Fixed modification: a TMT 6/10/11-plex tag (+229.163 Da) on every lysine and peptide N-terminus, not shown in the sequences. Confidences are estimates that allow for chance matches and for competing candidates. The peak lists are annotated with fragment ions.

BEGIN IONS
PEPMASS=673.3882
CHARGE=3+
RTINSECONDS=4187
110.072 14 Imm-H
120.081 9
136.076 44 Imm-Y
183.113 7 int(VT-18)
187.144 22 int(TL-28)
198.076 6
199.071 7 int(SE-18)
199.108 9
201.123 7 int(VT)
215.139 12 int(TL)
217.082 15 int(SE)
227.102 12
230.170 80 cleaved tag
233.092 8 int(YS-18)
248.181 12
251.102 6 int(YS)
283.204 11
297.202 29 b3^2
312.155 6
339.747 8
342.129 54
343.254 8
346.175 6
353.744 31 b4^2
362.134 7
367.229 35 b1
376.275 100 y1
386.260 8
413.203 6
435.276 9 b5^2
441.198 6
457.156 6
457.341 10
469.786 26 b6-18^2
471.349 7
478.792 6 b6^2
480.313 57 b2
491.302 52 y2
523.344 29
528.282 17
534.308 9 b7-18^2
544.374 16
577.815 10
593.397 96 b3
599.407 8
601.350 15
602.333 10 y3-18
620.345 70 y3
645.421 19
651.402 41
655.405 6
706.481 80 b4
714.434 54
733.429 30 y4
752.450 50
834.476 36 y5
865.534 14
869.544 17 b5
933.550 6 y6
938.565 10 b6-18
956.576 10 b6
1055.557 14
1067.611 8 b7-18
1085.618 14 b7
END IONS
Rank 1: HILIYSEVTLEDK - 0.99
Mods: only the fixed ones
Chemical formula: C87[13C]8H154N18[15N]2O27
Theoretical neutral mass: 2017.1501 Da
Precursor error: -3.6 ppm
Explained intensity: 67%
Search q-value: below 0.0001
Order not shown by the fragments: none

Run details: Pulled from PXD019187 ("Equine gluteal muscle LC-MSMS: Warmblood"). Origin (species): Equus caballus. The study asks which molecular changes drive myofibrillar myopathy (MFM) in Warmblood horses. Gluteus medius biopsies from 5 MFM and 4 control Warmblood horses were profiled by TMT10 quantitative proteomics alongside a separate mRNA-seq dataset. The sample: strain: Warmblood; material: gluteus medius muscle; mixed groups: myofibrillar myopathy and control horses in one TMT10 set; extract: RIPA buffer protein extract, tryptic peptides. Proteins were subjected to digestion with trypsin. Instrument for these spectra: Q Exactive HF.